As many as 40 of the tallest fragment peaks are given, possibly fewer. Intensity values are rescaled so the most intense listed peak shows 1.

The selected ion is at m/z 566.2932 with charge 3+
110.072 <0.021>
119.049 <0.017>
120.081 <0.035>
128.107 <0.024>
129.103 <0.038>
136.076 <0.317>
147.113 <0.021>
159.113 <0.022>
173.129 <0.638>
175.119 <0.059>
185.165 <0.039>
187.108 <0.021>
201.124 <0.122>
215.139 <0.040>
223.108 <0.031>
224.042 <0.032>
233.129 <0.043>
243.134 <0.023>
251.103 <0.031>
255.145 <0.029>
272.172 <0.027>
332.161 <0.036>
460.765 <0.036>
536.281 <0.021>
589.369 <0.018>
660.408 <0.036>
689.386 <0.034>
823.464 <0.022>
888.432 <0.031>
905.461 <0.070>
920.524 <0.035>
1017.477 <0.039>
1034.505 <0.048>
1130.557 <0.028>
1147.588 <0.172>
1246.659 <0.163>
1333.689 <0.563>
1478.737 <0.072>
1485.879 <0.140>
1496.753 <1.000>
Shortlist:
#1 SLYSVLESERFNPR	99%
Modified residues: none
Elemental formula: C75H117N21O24
Calculated monoisotopic mass: 1695.8580 Da
Mass error: -0.2 ppm
Backbone bonds with an ion: 9 of 13
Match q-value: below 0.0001
Protein: SPbeta prophage-derived uncharacterized protein YopQ (yopQ, O34448)
Residues: 73-86
Observed mass: 1695.858 Da
Order taken from the database: S1-L2, S8-E9, R10-N12
Fragment ions: [(1496.753, "y12"), (173.129, "a2"), (1333.689, "y11"), (136.076, "imm. Y"), (1147.588, "y9"), (1246.659, "y10"), (201.124, "b2"), (1478.737, "y12-H2O"), (905.461, "y7"), (175.119, "y1"), (1034.505, "y8"), (215.139, "int(LE-CO)"), (1017.477, "y8-NH3"), (120.081, "imm. F"), (689.386, "y5"), (251.103, "int(YS)"), (223.108, "int(YS-CO)"), (888.432, "y7-NH3"), (255.145, "y2-NH3"), (1130.557, "y9-NH3"), (272.172, "y2"), (243.134, "int(LE)"), (159.113, "int(SV-CO)"), (187.108, "int(SV)")]

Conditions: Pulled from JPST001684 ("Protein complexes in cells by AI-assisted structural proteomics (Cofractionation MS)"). Species sampled: Bacillus subtilis subsp. subtilis str. 168. The peptides result from digestion with trypsin. These spectra were measured on Q Exactive.